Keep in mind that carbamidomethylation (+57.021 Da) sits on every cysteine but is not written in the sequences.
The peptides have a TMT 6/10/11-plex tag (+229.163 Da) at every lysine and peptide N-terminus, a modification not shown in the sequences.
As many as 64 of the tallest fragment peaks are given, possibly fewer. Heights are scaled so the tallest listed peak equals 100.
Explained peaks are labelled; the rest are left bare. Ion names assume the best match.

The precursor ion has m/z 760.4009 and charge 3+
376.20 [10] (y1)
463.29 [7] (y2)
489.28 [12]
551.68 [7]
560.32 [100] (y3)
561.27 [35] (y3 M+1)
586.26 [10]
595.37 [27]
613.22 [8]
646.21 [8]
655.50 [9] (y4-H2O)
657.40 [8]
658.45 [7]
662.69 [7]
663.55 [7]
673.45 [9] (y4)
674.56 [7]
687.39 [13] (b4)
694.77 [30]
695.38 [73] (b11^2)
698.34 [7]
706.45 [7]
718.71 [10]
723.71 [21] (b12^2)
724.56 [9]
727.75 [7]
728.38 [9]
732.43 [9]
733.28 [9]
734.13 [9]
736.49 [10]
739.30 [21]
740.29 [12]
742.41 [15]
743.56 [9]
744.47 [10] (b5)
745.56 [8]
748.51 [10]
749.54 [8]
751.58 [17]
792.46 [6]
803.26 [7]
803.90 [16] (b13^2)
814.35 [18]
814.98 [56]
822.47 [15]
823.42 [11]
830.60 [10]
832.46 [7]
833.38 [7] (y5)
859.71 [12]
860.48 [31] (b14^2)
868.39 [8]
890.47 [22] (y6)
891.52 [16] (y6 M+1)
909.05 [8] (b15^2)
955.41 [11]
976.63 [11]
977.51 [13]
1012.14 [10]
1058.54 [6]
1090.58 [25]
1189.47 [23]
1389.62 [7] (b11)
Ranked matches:
  NETLGGTCLN[Deamidated]VGCIPSK (confidence 60%)
  N[Deamidated]ETLGGTCLNVGCIPSK (confidence 30%)
Protein: Dihydrolipoyl dehydrogenase, mitochondrial (DLD, P09622); Species: Homo sapiens; Neutral mass: 2278.181 Da

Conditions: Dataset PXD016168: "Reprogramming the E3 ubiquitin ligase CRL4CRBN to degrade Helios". Biological source: Homo sapiens. Recorded for this sample: run type: fraction series; strain: Jurkat; material: cells; health: T-cell acute lymphoblastic leukemia cell line; time: 4 hours; tmt channels: vehicle (DMSO) x3, ALV1 1 µM, ALV2 1 µM; fraction: 5. Proteins were proteolysed with trypsin. Measured on Orbitrap Fusion Lumos (CID). Fragment masses are of low resolution, good to about 0.5 m/z.